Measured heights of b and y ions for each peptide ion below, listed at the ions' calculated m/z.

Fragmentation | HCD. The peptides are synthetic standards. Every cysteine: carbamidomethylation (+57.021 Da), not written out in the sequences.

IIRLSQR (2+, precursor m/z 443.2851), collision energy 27
175.119 / 1000 <y1>
227.175 / 220 <b2>
303.178 / 60 <y2>
330.201 / 130 <y5^2>
383.277 / 240 <b3>
386.743 / 180 <y6^2>
390.210 / 180 <y3>
496.361 / 90 <b4>
503.294 / 430 <y4>
583.393 / 120 <b5>
659.395 / 40 <y5>
711.451 / 550 <b6>

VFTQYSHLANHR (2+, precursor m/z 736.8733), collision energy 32
175.119 / 420 <y1>
247.144 / 540 <b2>
312.178 / 190 <y2>
348.192 / 160 <b3>
374.204 / 100 <y6^2>
417.720 / 80 <y7^2>
426.221 / 220 <y3>
476.250 / 60 <b4>
497.258 / 580 <y4>
499.252 / 160 <y8^2>
563.281 / 150 <y9^2>
610.342 / 460 <y5>
613.805 / 790 <y10^2>
639.314 / 70 <b5>
649.817 / 10 <b11^2>
687.339 / 440 <y11^2>
726.346 / 20 <b6>
747.401 / 580 <y6>
834.433 / 1000 <y7>
863.405 / 90 <b7>
976.489 / 80 <b8>
997.496 / 850 <y8>
1047.526 / 50 <b9>
1125.555 / 330 <y9>
1161.569 / 50 <b10>
1226.603 / 480 <y10>
1298.628 / 30 <b11>
1373.671 / 40 <y11>

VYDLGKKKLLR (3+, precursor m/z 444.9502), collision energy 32
175.119 / 350 <y1>
263.139 / 40 <b2>
288.203 / 60 <y2>
329.242 / 20 <y5^2>
378.166 / 40 <b3>
393.290 / 60 <y6^2>
401.287 / 150 <y3>
421.800 / 340 <y7^2>
478.342 / 670 <y8^2>
529.382 / 310 <y4>
535.856 / 860 <y9^2>
617.388 / 1000 <y10^2>
657.477 / 430 <y5>
785.572 / 50 <y6>
842.593 / 280 <y7>
955.677 / 50 <y8>
1070.704 / 20 <y9>